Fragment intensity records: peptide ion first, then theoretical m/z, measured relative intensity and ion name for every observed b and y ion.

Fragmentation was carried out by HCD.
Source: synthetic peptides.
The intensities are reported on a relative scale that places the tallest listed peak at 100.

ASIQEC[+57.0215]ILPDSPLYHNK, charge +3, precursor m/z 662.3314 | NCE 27
131.081	7	y(2)(2+)
147.113	2	y(1)
159.076	9	b(2)
261.156	8	y(2)
272.160	5	b(3)
386.211	12	y(6)(2+)
398.215	13	y(3)
400.219	6	b(4)
429.727	15	y(7)(2+)
487.241	1	y(8)(2+)
529.262	5	b(5)
535.767	62	y(9)(2+)
561.278	10	y(4)
592.309	17	y(10)(2+)
648.851	3	y(11)(2+)
674.362	4	y(5)
689.292	10	b(6)
728.866	13	y(12)(2+)
771.415	18	y(6)
793.388	23	y(13)(2+)
802.376	13	b(7)
857.417	22	y(14)(2+)
858.447	29	y(7)
913.959	6	y(15)(2+)
915.460	6	b(8)
957.475	2	y(16)(2+)
973.474	9	y(8)
1070.526	100	y(9)
1183.611	13	y(10)
1214.572	1	b(11)
1296.695	2	y(11)
1456.725	1	y(12)

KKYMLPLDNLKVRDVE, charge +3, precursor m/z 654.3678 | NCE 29
129.102	78	b(2)(2+)
148.060	26	y(1)
257.197	21	b(2)
373.214	8	y(6)(2+)
381.223	5	b(6)(2+)
420.261	8	b(3)
429.756	4	y(7)(2+)
437.765	2	b(7)(2+)
486.777	15	y(8)(2+)
495.278	3	b(8)(2+)
518.257	10	y(4)
544.291	8	y(9)(2+)
551.301	5	b(4)
552.299	7	b(9)(2+)
600.833	3	y(10)(2+)
608.842	3	b(10)(2+)
617.325	28	y(5)
649.359	100	y(11)(2+)
664.385	17	b(5)
672.889	2	b(11)(2+)
705.901	28	y(12)(2+)
745.420	28	y(6)
761.438	2	b(6)
771.421	16	y(13)(2+)
852.953	47	y(14)(2+)
857.987	2	b(14)(2+)
858.504	8	y(7)
874.522	2	b(7)
917.001	23	y(15)(2+)
972.547	8	y(8)
989.549	5	b(8)
1087.574	7	y(9)
1103.592	3	b(9)
1200.658	3	y(10)
1216.676	2	b(10)
1297.711	16	y(11)

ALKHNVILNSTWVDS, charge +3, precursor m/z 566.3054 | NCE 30
106.050	50	y(1)
185.128	6	b(2)
221.077	100	y(2)
282.666	1	b(5)(2+)
313.223	1	b(3)
320.145	5	y(3)
332.200	6	b(6)(2+)
388.742	8	b(7)(2+)
445.285	4	b(8)(2+)
450.282	4	b(4)
502.306	8	b(9)(2+)
506.225	1	y(4)
545.822	9	b(10)(2+)
564.325	7	b(5)
596.346	25	b(11)(2+)
663.394	17	b(6)
689.385	20	b(12)(2+)
738.920	5	b(13)(2+)
776.478	13	b(7)
796.433	6	b(14)(2+)
889.562	8	b(8)
1003.605	6	b(9)
1090.637	3	b(10)
1191.684	9	b(11)
1377.764	1	b(12)

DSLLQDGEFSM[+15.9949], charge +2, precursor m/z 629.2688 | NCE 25
166.053	69	y(1)
203.066	13	b(2)
253.085	100	y(2)
316.150	89	b(3)
400.154	53	y(3)
429.234	41	b(4)
529.196	5	y(4)
557.293	13	b(5)
586.218	15	y(5)
672.320	8	b(6)
701.245	32	y(6)
729.341	3	b(7)
829.303	40	y(7)
858.384	12	b(8)
942.387	19	y(8)
1005.452	8	b(9)
1055.471	2	y(9)
1092.484	4	b(10)

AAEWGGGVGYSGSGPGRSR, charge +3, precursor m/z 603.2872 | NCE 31
143.081	17	b(2)
175.119	3	y(1)
272.124	11	b(3)
430.720	2	y(9)(2+)
458.203	2	b(4)
512.252	2	y(10)(2+)
515.225	2	b(5)
540.763	24	y(11)(2+)
590.297	5	y(12)(2+)
618.808	10	y(13)(2+)
647.318	26	y(14)(2+)
675.829	100	y(15)(2+)
768.869	56	y(16)(2+)
833.390	15	y(17)(2+)
868.909	2	y(18)(2+)

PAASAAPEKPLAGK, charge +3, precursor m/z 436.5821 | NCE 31
147.113	14	y(1)
169.097	41	b(2)
204.134	18	y(2)
240.134	28	b(3)
243.158	10	y(5)(2+)
275.171	20	y(3)
307.205	5	y(6)(2+)
327.166	18	b(4)
388.255	7	y(4)
398.203	33	b(5)
412.219	1	b(9)(2+)
420.253	100	y(8)(2+)
455.771	24	y(9)(2+)
460.745	1	b(10)(2+)
469.241	37	b(6)
485.308	85	y(5)
491.290	7	y(10)(2+)
517.287	1	b(11)(2+)
534.806	20	y(11)(2+)
552.806	2	b(12)(2+)
566.293	2	b(7)
570.325	38	y(12)(2+)
605.843	37	y(13)(2+)
613.403	20	y(6)
695.336	4	b(8)
742.446	15	y(7)
839.499	81	y(8)
910.536	11	y(9)
981.573	4	y(10)
1068.605	3	y(11)

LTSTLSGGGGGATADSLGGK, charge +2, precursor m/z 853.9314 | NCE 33
147.113	16	y(1)
215.139	31	b(2)
261.156	23	y(3)
374.240	11	y(4)
403.219	17	b(4)
461.272	32	y(5)
576.299	26	y(6)
647.336	26	y(7)
748.384	31	y(8)
876.442	18	y(10)
933.464	18	y(11)
990.485	39	y(12)
1047.506	40	y(13)
1104.528	69	y(14)
1191.560	100	y(15)
1304.644	24	y(16)

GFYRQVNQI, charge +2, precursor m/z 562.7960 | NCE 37
132.102	26	y(1)
205.097	33	b(2)
260.160	9	y(2)
326.664	4	b(5)(2+)
368.160	6	b(3)
374.203	3	y(3)
433.219	3	b(7)(2+)
497.249	5	b(8)(2+)
524.262	74	b(4)
652.320	87	b(5)
751.389	68	b(6)
757.432	12	y(6)
865.432	100	b(7)
920.495	23	y(7)
993.490	17	b(8)